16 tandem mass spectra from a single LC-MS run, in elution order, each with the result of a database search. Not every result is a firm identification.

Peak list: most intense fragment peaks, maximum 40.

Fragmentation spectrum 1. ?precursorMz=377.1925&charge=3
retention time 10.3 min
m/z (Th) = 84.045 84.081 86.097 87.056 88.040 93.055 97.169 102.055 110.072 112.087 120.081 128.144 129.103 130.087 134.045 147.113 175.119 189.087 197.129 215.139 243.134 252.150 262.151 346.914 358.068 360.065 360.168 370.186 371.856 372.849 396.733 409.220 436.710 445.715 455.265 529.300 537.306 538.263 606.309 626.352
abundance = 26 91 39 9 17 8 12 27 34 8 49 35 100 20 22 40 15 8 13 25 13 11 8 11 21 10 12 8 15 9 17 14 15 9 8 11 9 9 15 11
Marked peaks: none
Likeliest peptide: no peptide assigned
Precursor neutral mass: 1128.556 Da

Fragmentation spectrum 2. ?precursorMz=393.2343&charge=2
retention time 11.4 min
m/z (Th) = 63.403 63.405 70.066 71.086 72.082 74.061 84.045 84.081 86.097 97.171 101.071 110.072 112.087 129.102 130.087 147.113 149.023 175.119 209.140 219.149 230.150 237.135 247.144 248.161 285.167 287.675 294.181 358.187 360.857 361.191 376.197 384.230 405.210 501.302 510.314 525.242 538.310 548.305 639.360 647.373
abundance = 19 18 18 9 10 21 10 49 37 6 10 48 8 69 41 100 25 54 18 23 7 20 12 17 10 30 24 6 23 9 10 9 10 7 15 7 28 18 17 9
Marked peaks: 147.113 y1 +K, 248.161 y2 +T, 501.302 y5 +PGV, 285.167 b3 +GAR, 538.310 b6 +PGV, 639.360 b7 +T, 129.102 y1-H2O, 130.087 y1-NH3, 230.150 y2-H2O, 101.071 a2, 510.314 a6, 384.230 parent-H2O++, 70.066 immonium P, 72.082 immonium V, 74.061 immonium T, 84.081 immonium K-NH3, 112.087 immonium R-NH3
Likeliest peptide: GARPGVTK
Match confidence: 60%
Next best: n/a
Precursor neutral mass: 784.454 Da

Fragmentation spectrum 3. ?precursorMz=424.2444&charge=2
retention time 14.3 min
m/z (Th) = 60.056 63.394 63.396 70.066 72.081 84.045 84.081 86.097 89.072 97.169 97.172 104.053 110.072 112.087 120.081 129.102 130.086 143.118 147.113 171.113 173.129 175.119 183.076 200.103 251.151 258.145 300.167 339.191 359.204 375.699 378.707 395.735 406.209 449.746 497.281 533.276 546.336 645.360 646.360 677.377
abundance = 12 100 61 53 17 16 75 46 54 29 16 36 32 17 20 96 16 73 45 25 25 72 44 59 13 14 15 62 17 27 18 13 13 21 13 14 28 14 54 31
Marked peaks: 175.119 y1 +R, 546.336 y4 +DKK, 677.377 y5 +M, 339.191 y5++, 395.735 y6++ +L, 171.113 b2 +GL, 143.118 a2, 84.081 immonium K-NH3, 86.097 immonium L/I, 104.053 immonium M, 112.087 immonium R-NH3
Likeliest peptide: GLMDKKR
Match confidence: 60%
Next best: n/a
Precursor neutral mass: 846.474 Da

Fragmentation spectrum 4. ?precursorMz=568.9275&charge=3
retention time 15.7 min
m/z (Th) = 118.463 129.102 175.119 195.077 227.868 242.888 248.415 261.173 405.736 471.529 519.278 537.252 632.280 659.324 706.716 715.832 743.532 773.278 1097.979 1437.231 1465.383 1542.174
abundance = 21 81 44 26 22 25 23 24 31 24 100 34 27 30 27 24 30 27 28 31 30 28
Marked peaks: none
Likeliest peptide: unassigned
Precursor neutral mass: 1703.761 Da

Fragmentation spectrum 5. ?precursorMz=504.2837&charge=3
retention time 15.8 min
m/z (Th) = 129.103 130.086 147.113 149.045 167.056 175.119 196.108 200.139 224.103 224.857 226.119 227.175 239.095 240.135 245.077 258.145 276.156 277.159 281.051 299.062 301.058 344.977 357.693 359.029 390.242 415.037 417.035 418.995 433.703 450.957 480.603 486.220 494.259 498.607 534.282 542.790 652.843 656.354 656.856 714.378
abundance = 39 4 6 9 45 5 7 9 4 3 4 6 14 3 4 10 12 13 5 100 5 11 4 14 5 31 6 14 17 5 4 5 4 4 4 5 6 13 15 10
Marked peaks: 147.113 y1 +K, 714.378 y6, 357.693 y6++, 542.790 y9++ +QNK, 656.354 y11++ +NI, 480.603 y12+++ +K, 200.139 b2 +AK, 129.103 y1-H2O, 130.086 y1-NH3, 258.145 y2-NH3, 534.282 y9-NH3++, 498.607 parent-NH3+++, 656.856 y11++ 13C
Likeliest peptide: AKNIQNKPEVNQK
Match confidence: 70%
Next best: n/a
Precursor neutral mass: 1509.829 Da

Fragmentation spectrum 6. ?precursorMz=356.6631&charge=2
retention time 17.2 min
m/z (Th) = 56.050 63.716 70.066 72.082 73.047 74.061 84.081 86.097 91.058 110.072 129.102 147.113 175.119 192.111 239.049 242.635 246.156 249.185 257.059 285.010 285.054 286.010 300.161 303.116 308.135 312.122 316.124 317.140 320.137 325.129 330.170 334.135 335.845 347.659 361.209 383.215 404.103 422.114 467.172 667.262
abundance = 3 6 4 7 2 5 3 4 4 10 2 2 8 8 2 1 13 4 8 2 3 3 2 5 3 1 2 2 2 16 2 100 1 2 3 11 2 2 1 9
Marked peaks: none
Likeliest peptide: no confident match
Precursor neutral mass: 711.312 Da

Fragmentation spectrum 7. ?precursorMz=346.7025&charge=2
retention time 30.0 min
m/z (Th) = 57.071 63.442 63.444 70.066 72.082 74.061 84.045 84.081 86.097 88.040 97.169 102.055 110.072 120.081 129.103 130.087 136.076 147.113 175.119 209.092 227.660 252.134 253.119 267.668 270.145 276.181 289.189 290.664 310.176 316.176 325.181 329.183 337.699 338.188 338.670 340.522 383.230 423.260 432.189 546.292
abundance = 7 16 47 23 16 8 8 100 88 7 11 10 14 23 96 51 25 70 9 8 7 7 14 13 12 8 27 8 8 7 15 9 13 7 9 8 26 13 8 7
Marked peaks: none
Likeliest peptide: no peptide assigned
Precursor neutral mass: 691.390 Da

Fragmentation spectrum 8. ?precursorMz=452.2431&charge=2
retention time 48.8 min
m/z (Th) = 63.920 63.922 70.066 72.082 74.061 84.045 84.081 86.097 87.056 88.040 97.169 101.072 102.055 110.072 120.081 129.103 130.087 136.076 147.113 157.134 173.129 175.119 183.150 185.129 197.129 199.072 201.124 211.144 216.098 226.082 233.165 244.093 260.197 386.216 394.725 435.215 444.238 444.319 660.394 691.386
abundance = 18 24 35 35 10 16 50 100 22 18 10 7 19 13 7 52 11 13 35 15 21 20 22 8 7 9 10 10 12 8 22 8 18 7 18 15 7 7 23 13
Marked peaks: 147.113 y1 +K, 260.197 y2 +I, 444.319 y4 +AI, 660.394 y6 +SE, 244.093 b2 +NE, 129.103 y1-H2O, 130.087 y1-NH3, 386.216 y7-H2O++, 226.082 b2-H2O, 87.056 a1, 216.098 a2, 84.045 immonium E-H2O, 84.081 immonium K-NH3, 86.097 immonium L/I, 102.055 immonium E
Likeliest peptide: NESEAIIK
Match confidence: 75%
Next best: n/a
Precursor neutral mass: 902.472 Da

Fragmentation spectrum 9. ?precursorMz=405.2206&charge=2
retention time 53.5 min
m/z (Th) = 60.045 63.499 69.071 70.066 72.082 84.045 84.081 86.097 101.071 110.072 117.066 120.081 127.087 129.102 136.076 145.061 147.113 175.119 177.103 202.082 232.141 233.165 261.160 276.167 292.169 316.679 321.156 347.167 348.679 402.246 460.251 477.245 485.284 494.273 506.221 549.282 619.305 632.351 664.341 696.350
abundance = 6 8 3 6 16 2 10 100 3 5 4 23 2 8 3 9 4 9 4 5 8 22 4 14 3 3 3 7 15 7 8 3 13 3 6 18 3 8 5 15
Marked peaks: none
Likeliest peptide: not identified
Precursor neutral mass: 808.427 Da

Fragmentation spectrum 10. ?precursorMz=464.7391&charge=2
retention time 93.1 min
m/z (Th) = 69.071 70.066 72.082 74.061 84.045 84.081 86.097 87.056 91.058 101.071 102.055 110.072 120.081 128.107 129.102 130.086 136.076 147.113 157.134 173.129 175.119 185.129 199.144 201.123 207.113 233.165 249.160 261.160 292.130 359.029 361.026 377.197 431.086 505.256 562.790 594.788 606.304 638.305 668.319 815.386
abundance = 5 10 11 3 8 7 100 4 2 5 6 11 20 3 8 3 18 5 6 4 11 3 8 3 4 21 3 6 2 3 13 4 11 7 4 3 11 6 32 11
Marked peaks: 175.119 y1 +R, 377.197 y3 +MA, 505.256 y4 +Q, 668.319 y5 +Y, 815.386 y6 +F, 261.160 b2 +IF, 233.165 a2, 292.130 int YQ, 84.045 immonium Q-NH3, 86.097 immonium L/I, 101.071 immonium Q, 120.081 immonium F, 136.076 immonium Y
Likeliest peptide: IFYQMAR
Match confidence: 85%
Next best: n/a
Formula: C43H65N11O10S | Theoretical neutral mass: 927.4637 Da | Bonds covered: 5 of 6 | Protein match: Cyclin-G-associated kinase (aux, Q9VMY8) | Taxon: Drosophila melanogaster | Precursor neutral mass: 927.464 Da | Order not fixed by the main ion series: M5-A6

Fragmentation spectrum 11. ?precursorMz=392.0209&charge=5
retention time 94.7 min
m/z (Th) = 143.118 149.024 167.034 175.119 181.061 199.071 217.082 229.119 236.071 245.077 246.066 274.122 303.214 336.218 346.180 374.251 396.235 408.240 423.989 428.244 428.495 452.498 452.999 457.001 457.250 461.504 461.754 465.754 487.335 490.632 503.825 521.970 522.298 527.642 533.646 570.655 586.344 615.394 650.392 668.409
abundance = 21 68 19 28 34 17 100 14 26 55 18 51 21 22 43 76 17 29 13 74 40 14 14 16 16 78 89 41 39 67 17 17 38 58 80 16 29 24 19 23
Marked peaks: none
Likeliest peptide: unidentified
Precursor neutral mass: 1955.068 Da

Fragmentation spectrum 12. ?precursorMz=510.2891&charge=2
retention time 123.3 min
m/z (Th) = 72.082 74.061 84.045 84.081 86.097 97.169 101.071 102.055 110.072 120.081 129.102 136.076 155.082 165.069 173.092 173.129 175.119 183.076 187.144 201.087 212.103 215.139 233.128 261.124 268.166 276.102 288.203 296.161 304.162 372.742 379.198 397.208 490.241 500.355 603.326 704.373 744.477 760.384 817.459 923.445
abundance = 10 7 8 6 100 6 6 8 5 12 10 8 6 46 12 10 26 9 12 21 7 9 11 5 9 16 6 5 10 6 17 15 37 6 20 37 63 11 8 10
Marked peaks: 175.119 y1 +R, 288.203 y2 +I, 500.355 y4 +IV, 744.477 y6 +PF, 372.742 y6++, 276.102 b2 +M(+15.99)Q, 212.103 b2-CH4SO, 72.082 immonium V, 84.045 immonium Q-NH3, 86.097 immonium L/I, 101.071 immonium Q, 120.081 immonium F
Likeliest peptide: M(+15.99)QPFIVIR
Match confidence: 60%
Next best: n/a
Precursor neutral mass: 1018.564 Da

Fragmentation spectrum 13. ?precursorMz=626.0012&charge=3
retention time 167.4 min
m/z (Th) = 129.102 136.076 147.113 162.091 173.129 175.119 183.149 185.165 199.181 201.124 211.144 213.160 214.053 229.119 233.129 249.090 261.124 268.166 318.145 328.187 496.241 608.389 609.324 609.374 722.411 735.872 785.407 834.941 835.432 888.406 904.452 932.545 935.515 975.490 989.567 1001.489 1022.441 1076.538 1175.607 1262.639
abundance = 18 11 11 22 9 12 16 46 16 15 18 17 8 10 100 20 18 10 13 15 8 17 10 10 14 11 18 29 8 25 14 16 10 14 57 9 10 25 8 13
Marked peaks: 147.113 y1 +K, 904.452 y7, 975.490 y8 +A, 1076.538 y9 +T, 1175.607 y10 +V, 1262.639 y11 +S, 213.160 b2 +IV, 328.187 b3 +D, 129.102 y1-H2O, 185.165 a2, 136.076 immonium Y
Likeliest peptide: IVDITASVTATLNEHYK at M+1
Match confidence: 90%
Next best: n/a
Formula: C83H135N21O28 | Theoretical neutral mass: 1873.9785 Da | Bonds covered: 8 of 16 | Precursor neutral mass: 1874.982 Da (M+1 peak) | Order not fixed by the main ion series: I1-V2, I4-A6, T11-Y16

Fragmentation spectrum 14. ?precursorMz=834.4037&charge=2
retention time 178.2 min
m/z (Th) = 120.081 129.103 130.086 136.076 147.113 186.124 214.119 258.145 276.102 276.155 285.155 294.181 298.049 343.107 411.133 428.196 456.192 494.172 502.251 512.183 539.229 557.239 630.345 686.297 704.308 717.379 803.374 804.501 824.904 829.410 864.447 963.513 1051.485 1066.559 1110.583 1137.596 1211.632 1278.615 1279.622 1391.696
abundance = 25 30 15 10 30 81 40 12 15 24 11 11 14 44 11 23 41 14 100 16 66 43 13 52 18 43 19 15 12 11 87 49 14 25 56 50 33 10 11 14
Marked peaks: none
Likeliest peptide: unidentified
Precursor neutral mass: 1666.793 Da

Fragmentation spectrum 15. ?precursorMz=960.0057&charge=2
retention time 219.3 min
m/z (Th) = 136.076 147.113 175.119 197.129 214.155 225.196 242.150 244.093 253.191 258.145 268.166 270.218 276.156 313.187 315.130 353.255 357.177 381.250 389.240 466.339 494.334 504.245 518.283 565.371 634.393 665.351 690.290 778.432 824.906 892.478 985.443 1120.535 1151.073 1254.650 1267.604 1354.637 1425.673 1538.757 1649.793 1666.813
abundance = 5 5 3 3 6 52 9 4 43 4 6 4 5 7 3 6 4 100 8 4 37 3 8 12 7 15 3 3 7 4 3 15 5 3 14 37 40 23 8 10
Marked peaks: none
Likeliest peptide: not identified
Precursor neutral mass: 1917.997 Da

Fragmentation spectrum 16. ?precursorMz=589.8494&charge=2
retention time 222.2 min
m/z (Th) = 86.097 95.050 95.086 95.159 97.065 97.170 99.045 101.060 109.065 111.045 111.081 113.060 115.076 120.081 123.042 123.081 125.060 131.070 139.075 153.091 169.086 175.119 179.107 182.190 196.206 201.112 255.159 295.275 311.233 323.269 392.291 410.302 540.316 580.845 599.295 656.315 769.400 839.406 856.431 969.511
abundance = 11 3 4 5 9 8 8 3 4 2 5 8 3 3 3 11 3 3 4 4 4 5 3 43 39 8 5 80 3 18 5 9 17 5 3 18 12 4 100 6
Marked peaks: none
Likeliest peptide: unassigned
Precursor neutral mass: 1177.684 Da

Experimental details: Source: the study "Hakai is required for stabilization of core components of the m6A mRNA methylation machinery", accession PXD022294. This one is from Drosophila melanogaster. The study asks how the E3 ubiquitin ligase Hakai contributes to the m6A mRNA methyltransferase complex in Drosophila S2R+ cells. Proteome analyses compared Hakai-depleted cells with lacZ dsRNA control cells using SILAC forward and reverse label swaps, and label-free proteomes were acquired for control knockdowns. Sample details: strain: S2R+; material: cells; genotype: control knockdown (lacZ dsRNA). Enzymatic digestion was performed using trypsin. The fragmentation method was HCD, and the measurements were made on Q Exactive Plus.